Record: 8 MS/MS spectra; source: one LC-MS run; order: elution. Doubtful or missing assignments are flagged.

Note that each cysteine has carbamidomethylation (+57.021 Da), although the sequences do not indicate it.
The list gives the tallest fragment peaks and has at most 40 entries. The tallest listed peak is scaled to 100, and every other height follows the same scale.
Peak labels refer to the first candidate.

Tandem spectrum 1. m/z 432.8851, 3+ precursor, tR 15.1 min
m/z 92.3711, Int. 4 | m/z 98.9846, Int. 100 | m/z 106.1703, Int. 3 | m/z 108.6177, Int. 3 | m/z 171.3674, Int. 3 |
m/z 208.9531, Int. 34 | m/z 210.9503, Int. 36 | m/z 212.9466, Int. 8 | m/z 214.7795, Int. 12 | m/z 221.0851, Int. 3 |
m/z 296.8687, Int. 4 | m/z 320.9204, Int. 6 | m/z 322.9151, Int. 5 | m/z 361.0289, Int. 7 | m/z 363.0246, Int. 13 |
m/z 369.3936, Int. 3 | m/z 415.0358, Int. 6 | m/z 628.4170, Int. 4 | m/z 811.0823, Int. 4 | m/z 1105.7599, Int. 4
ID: unassigned

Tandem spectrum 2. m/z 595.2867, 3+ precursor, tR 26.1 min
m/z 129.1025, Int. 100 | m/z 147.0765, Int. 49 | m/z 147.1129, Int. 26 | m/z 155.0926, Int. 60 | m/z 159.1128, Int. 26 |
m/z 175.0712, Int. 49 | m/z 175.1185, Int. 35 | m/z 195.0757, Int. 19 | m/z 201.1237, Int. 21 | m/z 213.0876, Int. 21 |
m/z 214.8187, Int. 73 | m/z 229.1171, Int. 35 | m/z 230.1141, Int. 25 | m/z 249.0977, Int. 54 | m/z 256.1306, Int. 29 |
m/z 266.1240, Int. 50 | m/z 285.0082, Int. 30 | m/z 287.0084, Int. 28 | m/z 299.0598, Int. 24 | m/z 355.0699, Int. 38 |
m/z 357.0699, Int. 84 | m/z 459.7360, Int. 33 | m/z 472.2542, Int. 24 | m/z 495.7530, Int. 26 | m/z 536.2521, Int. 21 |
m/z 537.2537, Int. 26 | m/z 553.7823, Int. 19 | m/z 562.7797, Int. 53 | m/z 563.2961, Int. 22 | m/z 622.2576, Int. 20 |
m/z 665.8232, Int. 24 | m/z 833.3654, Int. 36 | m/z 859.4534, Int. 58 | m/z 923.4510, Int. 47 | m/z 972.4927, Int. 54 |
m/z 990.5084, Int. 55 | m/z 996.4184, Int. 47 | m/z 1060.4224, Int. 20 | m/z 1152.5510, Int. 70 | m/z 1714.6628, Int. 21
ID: unidentified

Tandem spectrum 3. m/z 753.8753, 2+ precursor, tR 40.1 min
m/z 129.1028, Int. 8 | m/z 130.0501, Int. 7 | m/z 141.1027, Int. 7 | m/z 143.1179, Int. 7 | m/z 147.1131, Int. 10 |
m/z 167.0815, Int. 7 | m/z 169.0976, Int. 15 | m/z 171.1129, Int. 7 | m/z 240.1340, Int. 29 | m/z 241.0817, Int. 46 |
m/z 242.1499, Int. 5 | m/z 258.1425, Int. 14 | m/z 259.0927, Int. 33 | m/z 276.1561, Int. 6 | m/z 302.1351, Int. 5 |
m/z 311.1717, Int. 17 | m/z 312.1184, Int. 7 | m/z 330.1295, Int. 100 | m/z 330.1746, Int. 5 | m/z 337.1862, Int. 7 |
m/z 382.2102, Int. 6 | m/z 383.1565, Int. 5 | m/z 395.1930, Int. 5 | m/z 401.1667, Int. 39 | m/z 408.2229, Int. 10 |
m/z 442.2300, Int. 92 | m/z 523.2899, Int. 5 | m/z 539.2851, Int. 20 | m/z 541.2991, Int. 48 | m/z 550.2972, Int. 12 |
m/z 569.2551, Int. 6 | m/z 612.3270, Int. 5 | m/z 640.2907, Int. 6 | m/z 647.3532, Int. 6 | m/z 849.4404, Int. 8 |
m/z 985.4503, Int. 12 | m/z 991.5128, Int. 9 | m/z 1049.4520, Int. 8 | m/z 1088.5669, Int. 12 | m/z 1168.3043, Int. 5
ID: unknown

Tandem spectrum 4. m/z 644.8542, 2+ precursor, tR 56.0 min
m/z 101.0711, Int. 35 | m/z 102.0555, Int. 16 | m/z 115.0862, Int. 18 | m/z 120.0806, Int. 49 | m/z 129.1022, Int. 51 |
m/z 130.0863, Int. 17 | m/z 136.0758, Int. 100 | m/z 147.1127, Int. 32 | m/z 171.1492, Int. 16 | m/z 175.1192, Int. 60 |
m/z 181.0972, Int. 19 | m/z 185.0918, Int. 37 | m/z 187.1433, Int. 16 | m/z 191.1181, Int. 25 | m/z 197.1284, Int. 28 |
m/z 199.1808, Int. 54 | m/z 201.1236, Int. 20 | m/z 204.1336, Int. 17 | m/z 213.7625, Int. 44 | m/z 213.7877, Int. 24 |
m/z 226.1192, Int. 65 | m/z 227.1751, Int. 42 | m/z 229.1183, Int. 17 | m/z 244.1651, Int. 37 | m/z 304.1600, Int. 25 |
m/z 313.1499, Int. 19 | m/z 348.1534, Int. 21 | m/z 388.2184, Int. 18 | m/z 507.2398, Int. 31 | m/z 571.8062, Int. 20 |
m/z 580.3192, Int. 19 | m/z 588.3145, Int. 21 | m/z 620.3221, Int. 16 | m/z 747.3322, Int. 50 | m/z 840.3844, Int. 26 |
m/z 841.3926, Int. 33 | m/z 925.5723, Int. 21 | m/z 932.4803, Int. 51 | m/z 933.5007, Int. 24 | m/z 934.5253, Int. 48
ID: unknown

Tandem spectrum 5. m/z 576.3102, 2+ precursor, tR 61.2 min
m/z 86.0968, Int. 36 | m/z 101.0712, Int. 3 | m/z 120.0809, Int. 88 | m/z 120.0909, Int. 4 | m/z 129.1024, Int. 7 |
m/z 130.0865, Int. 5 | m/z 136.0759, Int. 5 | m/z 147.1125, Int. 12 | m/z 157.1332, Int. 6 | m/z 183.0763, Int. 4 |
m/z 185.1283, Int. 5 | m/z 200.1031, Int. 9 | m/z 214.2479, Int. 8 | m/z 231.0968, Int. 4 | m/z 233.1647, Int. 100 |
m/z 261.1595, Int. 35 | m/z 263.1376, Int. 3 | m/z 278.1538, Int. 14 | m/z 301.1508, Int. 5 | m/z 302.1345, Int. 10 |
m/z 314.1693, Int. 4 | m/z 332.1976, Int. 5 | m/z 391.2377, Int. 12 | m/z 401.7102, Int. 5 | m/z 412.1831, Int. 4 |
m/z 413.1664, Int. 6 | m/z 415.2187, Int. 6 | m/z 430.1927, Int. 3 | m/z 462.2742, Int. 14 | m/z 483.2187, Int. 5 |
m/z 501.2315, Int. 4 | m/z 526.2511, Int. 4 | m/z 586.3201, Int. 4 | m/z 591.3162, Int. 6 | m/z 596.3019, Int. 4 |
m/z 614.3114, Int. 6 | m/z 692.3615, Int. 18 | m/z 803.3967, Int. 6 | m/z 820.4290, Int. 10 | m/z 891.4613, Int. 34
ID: none found

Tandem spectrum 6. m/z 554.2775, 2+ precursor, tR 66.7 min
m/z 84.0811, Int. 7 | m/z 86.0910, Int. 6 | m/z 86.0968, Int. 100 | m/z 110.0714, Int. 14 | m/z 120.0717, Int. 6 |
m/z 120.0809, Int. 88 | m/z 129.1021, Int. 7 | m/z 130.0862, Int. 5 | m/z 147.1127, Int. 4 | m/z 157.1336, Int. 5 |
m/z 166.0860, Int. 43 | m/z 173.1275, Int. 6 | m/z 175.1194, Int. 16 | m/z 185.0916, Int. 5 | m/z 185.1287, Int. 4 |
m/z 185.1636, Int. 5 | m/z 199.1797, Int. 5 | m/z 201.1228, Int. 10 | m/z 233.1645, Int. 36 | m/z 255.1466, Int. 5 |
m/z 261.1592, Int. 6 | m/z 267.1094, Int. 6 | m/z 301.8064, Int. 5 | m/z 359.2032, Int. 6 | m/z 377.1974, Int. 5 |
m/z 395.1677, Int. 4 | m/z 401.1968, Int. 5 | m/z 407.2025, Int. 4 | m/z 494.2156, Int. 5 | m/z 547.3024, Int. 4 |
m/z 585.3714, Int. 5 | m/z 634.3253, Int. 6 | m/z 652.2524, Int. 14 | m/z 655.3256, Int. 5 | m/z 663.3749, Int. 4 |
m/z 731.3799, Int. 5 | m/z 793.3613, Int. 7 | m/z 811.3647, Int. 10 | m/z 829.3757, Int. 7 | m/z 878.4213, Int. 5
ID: not identified

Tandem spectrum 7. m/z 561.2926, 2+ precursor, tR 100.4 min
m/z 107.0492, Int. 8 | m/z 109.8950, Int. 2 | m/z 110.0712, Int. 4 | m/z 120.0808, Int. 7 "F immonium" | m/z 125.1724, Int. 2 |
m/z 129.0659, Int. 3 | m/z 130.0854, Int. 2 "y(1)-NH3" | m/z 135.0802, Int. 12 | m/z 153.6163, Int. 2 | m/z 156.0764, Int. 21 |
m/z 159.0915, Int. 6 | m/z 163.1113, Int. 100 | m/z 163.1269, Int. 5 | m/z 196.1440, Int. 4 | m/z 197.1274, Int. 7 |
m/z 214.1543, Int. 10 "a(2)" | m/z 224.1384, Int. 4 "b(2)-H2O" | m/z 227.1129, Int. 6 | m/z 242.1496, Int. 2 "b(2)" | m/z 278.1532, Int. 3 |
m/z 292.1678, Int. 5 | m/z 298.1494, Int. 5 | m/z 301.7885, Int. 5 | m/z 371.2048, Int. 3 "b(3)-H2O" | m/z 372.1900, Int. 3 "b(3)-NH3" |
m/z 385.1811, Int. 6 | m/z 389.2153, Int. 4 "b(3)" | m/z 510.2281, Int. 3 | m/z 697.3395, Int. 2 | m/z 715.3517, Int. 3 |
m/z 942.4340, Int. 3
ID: QLFNCQALK
Estimated confidence: speculative, 25%
Could also be: none of these [fair, 75%]

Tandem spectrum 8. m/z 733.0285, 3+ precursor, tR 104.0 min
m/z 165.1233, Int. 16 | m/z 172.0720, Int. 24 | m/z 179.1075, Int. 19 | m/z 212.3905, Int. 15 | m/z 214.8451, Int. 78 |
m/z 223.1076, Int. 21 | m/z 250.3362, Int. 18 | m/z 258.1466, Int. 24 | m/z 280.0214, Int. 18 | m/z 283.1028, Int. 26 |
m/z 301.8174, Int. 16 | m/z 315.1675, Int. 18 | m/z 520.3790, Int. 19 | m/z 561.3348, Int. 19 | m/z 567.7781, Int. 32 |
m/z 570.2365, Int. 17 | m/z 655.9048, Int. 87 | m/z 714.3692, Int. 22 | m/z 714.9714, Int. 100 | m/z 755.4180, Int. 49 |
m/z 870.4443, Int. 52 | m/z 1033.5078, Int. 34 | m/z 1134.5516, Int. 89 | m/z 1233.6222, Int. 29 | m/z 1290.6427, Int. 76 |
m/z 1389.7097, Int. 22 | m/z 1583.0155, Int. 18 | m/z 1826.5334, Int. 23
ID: unidentified

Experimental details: Species in the dataset: Bos taurus and Mus musculus. Experimental condition: material: retina serial section; section number: 5. Digestion: trypsin. Acquisition details: instrument Q Exactive HF, fragmentation HCD.